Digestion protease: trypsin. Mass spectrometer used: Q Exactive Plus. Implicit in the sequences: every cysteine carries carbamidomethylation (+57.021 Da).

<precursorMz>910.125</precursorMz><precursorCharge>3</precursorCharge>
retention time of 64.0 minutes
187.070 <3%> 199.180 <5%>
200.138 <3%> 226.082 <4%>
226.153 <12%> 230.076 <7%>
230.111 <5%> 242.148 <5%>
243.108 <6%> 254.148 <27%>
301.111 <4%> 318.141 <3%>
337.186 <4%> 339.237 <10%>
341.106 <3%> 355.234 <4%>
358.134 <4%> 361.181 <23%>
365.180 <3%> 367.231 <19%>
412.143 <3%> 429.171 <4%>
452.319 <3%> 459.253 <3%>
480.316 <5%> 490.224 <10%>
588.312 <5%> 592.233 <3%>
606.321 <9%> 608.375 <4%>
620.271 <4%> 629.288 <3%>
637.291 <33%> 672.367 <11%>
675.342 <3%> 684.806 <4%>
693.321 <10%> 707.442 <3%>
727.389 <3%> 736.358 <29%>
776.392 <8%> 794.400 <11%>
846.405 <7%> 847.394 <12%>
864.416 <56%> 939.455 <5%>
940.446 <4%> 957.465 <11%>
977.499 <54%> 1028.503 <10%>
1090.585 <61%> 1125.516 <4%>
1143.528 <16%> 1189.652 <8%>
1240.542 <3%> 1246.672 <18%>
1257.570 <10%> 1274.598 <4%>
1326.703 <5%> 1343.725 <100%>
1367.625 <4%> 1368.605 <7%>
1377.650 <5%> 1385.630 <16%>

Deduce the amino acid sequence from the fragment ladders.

The neutral mass calculated from the precursor m/z 910.125 and charge 3+ is 2727.353 Da.

Start at 19.018 (water plus a proton) and follow the y series from the C-terminus:
y? 361.181: +342.163 = a mass that would fit R + W
y? 490.224: +129.043 = E
y? 637.291: +147.067 = F
y? 736.358: +99.067 = V
y? 864.416: +128.058 = Q
y? 977.499: +113.083 = L/I
y? 1090.585: +113.086 = L/I
y? 1189.652: +99.067 = V
y? 1246.672: +57.020 = G
y? 1343.725: +97.053 = P
Difference between MH+ and the last y ion: 1384.64 = a gap (residues unknown)

Take a proton (1.007) as the start and read the b series from the N-terminus:
b? 459.253: +458.246 = a gap (residues unknown)
b? 606.321: +147.068 = F
b? 794.400: +188.079 = a mass that would fit G + M, or S + T
b? 957.465: +163.065 = Y
b? 1028.503: +71.038 = A
b? 1143.528: +115.025 = D
b? 1257.570: +114.042 = N
b? 1385.630: +128.060 = Q

So far the sequence reads [458.246 Da]F[188.079 Da]YADNQPGVLLQVFE[342.163 Da], with masses in place of the unread parts. Leu and Ile weigh the same, so both are written L.

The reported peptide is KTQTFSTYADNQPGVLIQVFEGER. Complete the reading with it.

458.246 = KTQT (calculated 458.249)
188.079 = ST (calculated 188.080)
342.163 = GER (calculated 342.165)
The whole peptide comes to 2727.350 Da, against 2727.353 measured.

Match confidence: 0.99
Peak assignments: 187.070 is internal-AD | 230.076 is internal-DN | 230.111 is internal-TQ | 242.148 is internal-IQ | 243.108 is internal-NQ | 254.148 is internal-PGV | 301.111 is internal-ADN | 355.234 is internal-LIQ | 358.134 is internal-DNQ | 361.181 is y3 | 367.231 is internal-PGVL | 429.171 is internal-ADNQ | 459.253 is b4 | 480.316 is internal-PGVLI | 490.224 is y4 | 588.312 is b5-18 | 606.321 is b5 | 608.375 is internal-PGVLIQ | 620.271 is y5-17 | 629.288 is b11^2 | 637.291 is y5 | 672.367 is y12^2 | 675.342 is b6-18 | 684.806 is b12-17^2 | 693.321 is b12^2 | 727.389 is y13-18^2 | 736.358 is y6 | 776.392 is b7-18 | 794.400 is b7 | 846.405 is y7-18 | 847.394 is y7-17 | 864.416 is y7 | 939.455 is b8-18 | 940.446 is b8-17 | 957.465 is b8 | 977.499 is y8 | 1028.503 is b9 | 1090.585 is y9 | 1125.516 is b10-18 | 1143.528 is b10 | 1189.652 is y10 | 1240.542 is b11-17 | 1246.672 is y11 | 1257.570 is b11 | 1326.703 is y12-17 | 1343.725 is y12 | 1367.625 is b12-18 | 1368.605 is b12-17 | 1385.630 is b12